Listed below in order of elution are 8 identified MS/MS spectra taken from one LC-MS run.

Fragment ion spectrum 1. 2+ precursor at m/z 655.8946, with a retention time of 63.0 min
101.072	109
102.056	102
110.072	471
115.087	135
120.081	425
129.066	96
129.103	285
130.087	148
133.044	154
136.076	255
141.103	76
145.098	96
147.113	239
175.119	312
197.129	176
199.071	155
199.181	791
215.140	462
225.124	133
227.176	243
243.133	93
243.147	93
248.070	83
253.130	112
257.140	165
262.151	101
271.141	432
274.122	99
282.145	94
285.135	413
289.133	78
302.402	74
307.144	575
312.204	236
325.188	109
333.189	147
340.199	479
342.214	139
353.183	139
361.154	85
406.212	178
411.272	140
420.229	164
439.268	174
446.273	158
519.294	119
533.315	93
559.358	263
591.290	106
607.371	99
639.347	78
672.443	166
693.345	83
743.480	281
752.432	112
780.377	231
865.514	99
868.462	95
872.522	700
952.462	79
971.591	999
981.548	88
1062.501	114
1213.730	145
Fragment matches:
- imm. E, 102.056
- y1, 175.119
- y2, 262.151
- a2, 312.204
- y3, 333.189
- b2, 340.199
- a3, 411.272
- b3, 439.268
- y4, 446.273
- y5, 559.358
- y10(2+), 607.371
- b5, 639.347
- y6, 672.443
- y7, 743.480
- b6, 752.432
- b7, 865.514
- y8, 872.522
- y9, 971.591
- y10, 1213.730
Best hit: PK(gg)VEAILLASR (99%)
Mass error: +2.2 ppm
Intensity explained: 36%
Backbone bonds with an ion: 10 of 10
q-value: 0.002
Source protein: Disheveled-associated activator of morphogenesis 2 (DAAM2, Q86T65)
Protein positions: 777-787
Taxon: Homo sapiens

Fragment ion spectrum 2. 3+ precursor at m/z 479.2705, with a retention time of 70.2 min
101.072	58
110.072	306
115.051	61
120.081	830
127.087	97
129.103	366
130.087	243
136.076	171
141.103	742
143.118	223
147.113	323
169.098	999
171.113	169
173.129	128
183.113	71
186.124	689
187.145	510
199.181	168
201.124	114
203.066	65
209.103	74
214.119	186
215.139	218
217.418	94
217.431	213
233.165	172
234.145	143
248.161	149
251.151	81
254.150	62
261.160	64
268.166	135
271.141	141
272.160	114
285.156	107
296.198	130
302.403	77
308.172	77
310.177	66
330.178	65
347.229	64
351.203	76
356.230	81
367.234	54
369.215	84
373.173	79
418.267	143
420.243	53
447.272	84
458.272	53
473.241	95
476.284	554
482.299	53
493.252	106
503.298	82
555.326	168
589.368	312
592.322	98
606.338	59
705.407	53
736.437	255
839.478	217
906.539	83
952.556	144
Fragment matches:
- imm. F, 120.081
- y1-H2O, 129.103
- y1-NH3, 130.087
- y1, 147.113
- a2, 186.124
- b2, 214.119
- y2, 234.145
- internal SDLG, 373.173
- y3-H2O, 458.272
- y3, 476.284
- internal FIK(gg), 503.298
- y4, 589.368
- b10-H2O(2+), 592.322
- y5, 736.437
- y7, 906.539
Best hit: NVSDLGLFIK(gg)SK isolated at M+1 (99%)
Intensity explained: 37%
Backbone bonds with an ion: 7 of 11
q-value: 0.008
Source protein: 1-phosphatidylinositol 4,5-bisphosphate phosphodiesterase epsilon-1 (PLCE1, Q9P212)
Protein positions: 1277-1288
Taxon: Homo sapiens

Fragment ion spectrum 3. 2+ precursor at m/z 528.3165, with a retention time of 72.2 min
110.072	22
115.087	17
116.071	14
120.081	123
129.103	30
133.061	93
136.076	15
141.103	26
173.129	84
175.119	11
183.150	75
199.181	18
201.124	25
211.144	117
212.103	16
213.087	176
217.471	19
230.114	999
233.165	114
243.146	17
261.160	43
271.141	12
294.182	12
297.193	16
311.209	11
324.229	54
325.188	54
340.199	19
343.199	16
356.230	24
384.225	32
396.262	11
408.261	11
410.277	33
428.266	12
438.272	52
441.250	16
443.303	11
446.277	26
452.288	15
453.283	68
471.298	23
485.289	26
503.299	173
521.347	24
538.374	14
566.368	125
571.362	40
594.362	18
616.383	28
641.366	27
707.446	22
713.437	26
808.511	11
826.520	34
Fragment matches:
- imm. F, 120.081
- y1, 133.061
- internal PI-CO, 183.150
- internal PI, 211.144
- y2-H2O, 212.103
- y2-NH3, 213.087
- y2, 230.114
- a2, 233.165
- b2, 261.160
- internal PII, 324.229
- y3-H2O, 325.188
- internal K(gg)P, 340.199
- y3, 343.199
- internal LK(gg), 356.230
- y4-H2O, 438.272
- b7-H2O(2+), 453.283
- b3-H2O, 485.289
- b3, 503.299
- internal LK(gg)PI, 566.368
- b5, 713.437
- b6-H2O, 808.511
- b6, 826.520
Best hit: FLK(gg)PIIPN (99%)
Mass error: +0.9 ppm
Intensity explained: 77%
Backbone bonds with an ion: 5 of 7
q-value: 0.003

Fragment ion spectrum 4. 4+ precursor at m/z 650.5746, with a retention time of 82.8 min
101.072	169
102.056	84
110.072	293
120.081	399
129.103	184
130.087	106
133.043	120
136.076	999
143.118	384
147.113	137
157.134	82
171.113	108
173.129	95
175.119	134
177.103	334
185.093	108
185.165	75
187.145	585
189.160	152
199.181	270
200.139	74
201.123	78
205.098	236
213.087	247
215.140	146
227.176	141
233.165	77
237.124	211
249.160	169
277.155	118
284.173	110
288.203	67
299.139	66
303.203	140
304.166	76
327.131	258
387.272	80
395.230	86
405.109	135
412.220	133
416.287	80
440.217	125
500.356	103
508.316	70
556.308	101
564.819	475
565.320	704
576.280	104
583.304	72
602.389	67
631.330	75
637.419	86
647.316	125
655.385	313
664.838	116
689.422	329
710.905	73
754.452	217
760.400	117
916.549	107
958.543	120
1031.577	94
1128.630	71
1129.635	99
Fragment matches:
- imm. E, 102.056
- imm. H, 110.072
- y1-H2O, 129.103
- y1-NH3, 130.087
- imm. C(cam), 133.043
- imm. Y, 136.076
- y1, 147.113
- a2, 199.181
- b2, 227.176
- y2, 284.173
- internal C(cam)ED, 405.109
- internal YLY, 440.217
- y4, 576.280
- y8(2+), 583.304
- y5, 647.316
- y9(2+), 664.838
- y6, 760.400
Best hit: LLTYC(cam)EDVYLYYK(gg)LAYEHK isolated at M+1 (90%)
Intensity explained: 29%
Backbone bonds with an ion: 8 of 18
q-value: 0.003
Source protein: Spatacsin (SPG11, Q96JI7)
Protein positions: 2401-2419
Taxon: Homo sapiens

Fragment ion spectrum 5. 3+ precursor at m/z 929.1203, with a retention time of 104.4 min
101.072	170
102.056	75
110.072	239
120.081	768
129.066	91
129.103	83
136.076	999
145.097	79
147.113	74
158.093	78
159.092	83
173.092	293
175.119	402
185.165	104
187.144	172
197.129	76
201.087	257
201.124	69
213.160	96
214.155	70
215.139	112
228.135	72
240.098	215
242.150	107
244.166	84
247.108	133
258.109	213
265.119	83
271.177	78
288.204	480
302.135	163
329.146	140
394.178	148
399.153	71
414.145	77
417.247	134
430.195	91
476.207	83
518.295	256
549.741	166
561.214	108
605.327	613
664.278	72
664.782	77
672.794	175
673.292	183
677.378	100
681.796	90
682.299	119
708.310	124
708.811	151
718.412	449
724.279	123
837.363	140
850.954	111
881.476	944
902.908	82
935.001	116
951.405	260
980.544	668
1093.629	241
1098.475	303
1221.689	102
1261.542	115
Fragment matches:
- imm. Q, 101.072
- imm. E, 102.056
- imm. H, 110.072
- imm. F, 120.081
- imm. Y, 136.076
- internal TA-CO, 145.097
- y1-NH3, 158.093
- internal TA, 173.092
- y1, 175.119
- internal LV-CO, 185.165
- internal AE, 201.087
- internal LS, 201.124
- internal LV, 213.160
- internal QL-CO, 214.155
- internal LN, 228.135
- internal EQ-H2O, 240.098
- internal QL, 242.150
- internal YT-H2O, 247.108
- internal EQ, 258.109
- internal YT, 265.119
- y2-NH3, 271.177
- y2, 288.204
- internal TAE, 302.135
- internal AEQ, 329.146
- b3, 414.145
- y3, 417.247
- internal TAEQ, 430.195
- b7(2+), 476.207
- y4, 518.295
- b8(2+), 549.741
- b4, 561.214
- y5, 605.327
- b10-H2O(2+), 672.794
- b10-H2O(2+) 13C, 673.292
- b10(2+), 681.796
- b10(2+) 13C, 682.299
- b11-H2O(2+), 708.310
- b11-H2O(2+) 13C, 708.811
- y6, 718.412
- b5, 724.279
- b6, 837.363
- y7, 881.476
- b7, 951.405
- y8, 980.544
- y9, 1093.629
- b8, 1098.475
- y10, 1221.689
- b9, 1261.542
Best hit: M(ox)EHFYLNFYTAEQLVYLSTELR isolated at M+2 (95%)
Intensity explained: 88%
Backbone bonds with an ion: 18 of 21
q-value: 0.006
Source protein: E3 ubiquitin-protein ligase RNF213 (RNF213, Q63HN8)
Protein positions: 1696-1717
Taxon: Homo sapiens

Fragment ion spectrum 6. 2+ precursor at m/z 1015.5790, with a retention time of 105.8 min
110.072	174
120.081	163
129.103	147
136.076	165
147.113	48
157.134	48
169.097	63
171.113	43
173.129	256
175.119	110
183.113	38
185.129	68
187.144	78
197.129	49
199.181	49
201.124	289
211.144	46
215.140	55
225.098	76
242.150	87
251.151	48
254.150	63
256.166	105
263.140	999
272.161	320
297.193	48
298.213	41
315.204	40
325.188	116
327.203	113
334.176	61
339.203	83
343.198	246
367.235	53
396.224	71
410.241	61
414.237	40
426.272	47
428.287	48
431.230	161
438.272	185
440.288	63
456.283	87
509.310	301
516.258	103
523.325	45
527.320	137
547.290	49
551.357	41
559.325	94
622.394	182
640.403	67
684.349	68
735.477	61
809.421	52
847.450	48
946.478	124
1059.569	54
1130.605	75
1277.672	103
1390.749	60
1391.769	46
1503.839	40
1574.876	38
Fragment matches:
- imm. H, 110.072
- imm. F, 120.081
- imm. Y, 136.076
- internal AL-CO, 157.134
- internal PA, 169.097
- internal VA, 171.113
- a2, 173.129
- b2-H2O, 183.113
- internal AL, 185.129
- b2, 201.124
- internal HS, 225.098
- internal VAA, 242.150
- internal IH, 251.151
- b3-H2O, 254.150
- internal AAL, 256.166
- y2, 263.140
- b3, 272.161
- internal KPA, 297.193
- internal LAL, 298.213
- a4, 315.204
- b4-H2O, 325.188
- internal AALA, 327.203
- y3, 334.176
- b4, 343.198
- a5, 428.287
- y4, 431.230
- b5-H2O, 438.272
- b5, 456.283
- b6-H2O, 509.310
- internal HSYK, 516.258
- b6, 527.320
- y5, 559.325
- b7-H2O, 622.394
- b7, 640.403
- b8-H2O, 735.477
- y7, 809.421
- y8, 946.478
- y9, 1059.569
- y10, 1130.605
- y11, 1277.672
- y12, 1390.749
- y13, 1503.839
- y14, 1574.876
Best hit: TVAALALLFAIHSYKPAPF (99%)
Mass error: +1.7 ppm
Intensity explained: 81%
Backbone bonds with an ion: 15 of 18
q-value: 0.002
Source protein: Structural maintenance of chromosomes protein 1A (SMC1A, Q14683)
Protein positions: 1134-1152
Taxon: Homo sapiens

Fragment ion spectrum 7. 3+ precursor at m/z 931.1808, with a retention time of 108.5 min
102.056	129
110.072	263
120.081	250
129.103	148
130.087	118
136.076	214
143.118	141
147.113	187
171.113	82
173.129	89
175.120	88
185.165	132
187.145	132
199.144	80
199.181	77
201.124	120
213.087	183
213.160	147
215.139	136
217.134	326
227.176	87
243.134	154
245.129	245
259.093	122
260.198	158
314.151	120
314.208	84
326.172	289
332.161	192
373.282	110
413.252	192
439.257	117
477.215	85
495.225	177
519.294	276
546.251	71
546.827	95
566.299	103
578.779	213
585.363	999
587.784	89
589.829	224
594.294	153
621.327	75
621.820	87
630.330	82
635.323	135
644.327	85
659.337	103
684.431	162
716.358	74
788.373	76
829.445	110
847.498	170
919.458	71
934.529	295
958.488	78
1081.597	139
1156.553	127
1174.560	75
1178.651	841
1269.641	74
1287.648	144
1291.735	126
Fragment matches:
- imm. E, 102.056
- imm. F, 120.081
- y1-H2O, 129.103
- y1-NH3, 130.087
- imm. Y, 136.076
- a2, 143.118
- y1, 147.113
- b2, 171.113
- internal SL-CO, 173.129
- internal LV-CO, 185.165
- y3(2+), 187.145
- internal LL-CO, 199.181
- internal SL, 201.124
- internal PD, 213.087
- internal LV, 213.160
- internal EL-CO, 215.139
- internal PF-CO, 217.134
- internal LL, 227.176
- internal EL, 243.134
- internal PF, 245.129
- internal EE, 259.093
- y2, 260.198
- internal PFS-H2O, 314.151
- internal SLL, 314.208
- internal PDI, 326.172
- internal PFS, 332.161
- y3, 373.282
- b3, 413.252
- internal PDIL, 439.257
- internal PFSY, 495.225
- internal K(gg)SSE, 546.251
- b10-H2O(2+), 578.779
- y5, 585.363
- b10(2+), 587.784
- y10(2+), 589.829
- internal PFSYV, 594.294
- b11-H2O(2+), 635.323
- b11(2+), 644.327
- y6, 684.431
- b6, 716.358
- b7, 829.445
- y7, 847.498
- y8, 934.529
- b8, 958.488
- y9, 1081.597
- b10-H2O, 1156.553
- b10, 1174.560
- y10, 1178.651
- b11-H2O, 1269.641
- b11, 1287.648
- y11, 1291.735
Best hit: GIK(gg)SSELEESLLVLPFSYVPDILK isolated at M+1 (99%)
Intensity explained: 86%
Backbone bonds with an ion: 17 of 23
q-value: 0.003
Source protein: WD repeat-containing protein 3 (WDR3, Q9UNX4)
Protein positions: 814-837
Taxon: Homo sapiens

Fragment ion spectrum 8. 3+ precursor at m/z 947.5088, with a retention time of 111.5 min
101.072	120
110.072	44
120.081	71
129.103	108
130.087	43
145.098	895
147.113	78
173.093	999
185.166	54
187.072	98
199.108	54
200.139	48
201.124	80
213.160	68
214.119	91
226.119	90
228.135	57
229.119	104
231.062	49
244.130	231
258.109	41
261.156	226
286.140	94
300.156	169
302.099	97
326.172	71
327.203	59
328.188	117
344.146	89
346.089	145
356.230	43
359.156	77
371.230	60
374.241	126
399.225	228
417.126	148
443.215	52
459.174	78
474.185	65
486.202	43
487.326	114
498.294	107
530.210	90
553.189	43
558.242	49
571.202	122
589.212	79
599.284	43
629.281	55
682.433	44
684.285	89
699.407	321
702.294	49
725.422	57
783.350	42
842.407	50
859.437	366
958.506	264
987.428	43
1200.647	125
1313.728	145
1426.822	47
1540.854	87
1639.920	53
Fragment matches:
- y1-H2O, 129.103
- y1-NH3, 130.087
- a2, 145.098
- y1, 147.113
- b2, 173.093
- internal LV-CO, 185.166
- internal AD, 187.072
- internal NI-CO, 200.139
- internal DL-CO, 201.124
- internal LV, 213.160
- internal VN, 214.119
- b3-H2O, 226.119
- internal NI, 228.135
- internal DL, 229.119
- internal DD, 231.062
- b3, 244.130
- internal AAD, 258.109
- y2, 261.156
- internal VAD, 286.140
- internal ADL, 300.156
- internal ADD, 302.099
- internal PDL, 326.172
- internal VNI, 327.203
- internal DLV, 328.188
- internal DDL, 344.146
- internal DDD, 346.089
- y3-H2O, 356.230
- b4, 359.156
- y3, 374.241
- internal DLVA, 399.225
- internal ADDD, 417.126
- internal DDLV, 443.215
- internal DDDL, 459.174
- b5, 474.185
- internal C(cam)PDL, 486.202
- y4, 487.326
- b6-H2O, 571.202
- b6, 589.212
- b7-H2O, 684.285
- y6, 699.407
- b7, 702.294
- b8-H2O, 783.350
- y7-NH3, 842.407
- y7, 859.437
- y8, 958.506
- b10, 987.428
- y9, 1200.647
- y10, 1313.728
- y11, 1426.822
- y12, 1540.854
- y13, 1639.920
Best hit: TAADDDLVADLVVNILK(gg)VC(cam)PDLLNK isolated at M+2 (99%)
Intensity explained: 89%
Backbone bonds with an ion: 19 of 24
Source protein: Nucleolar pre-ribosomal-associated protein 1 (URB1, O60287)
Protein positions: 349-373
Taxon: Homo sapiens

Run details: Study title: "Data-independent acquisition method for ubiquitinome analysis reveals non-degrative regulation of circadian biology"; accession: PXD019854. Origin (species): Homo sapiens. The sample: strain: U2OS; material: cells; treatment: MG132 (proteasome inhibitor); dose: 10 µM; time: 4 h; medium: DMEM with 10% fetal bovine serum; extract: diGly (K-ε-GG) antibody enrichment; fraction: pool P2. Protease for the digest: trypsin. Instrument: Q Exactive, HCD.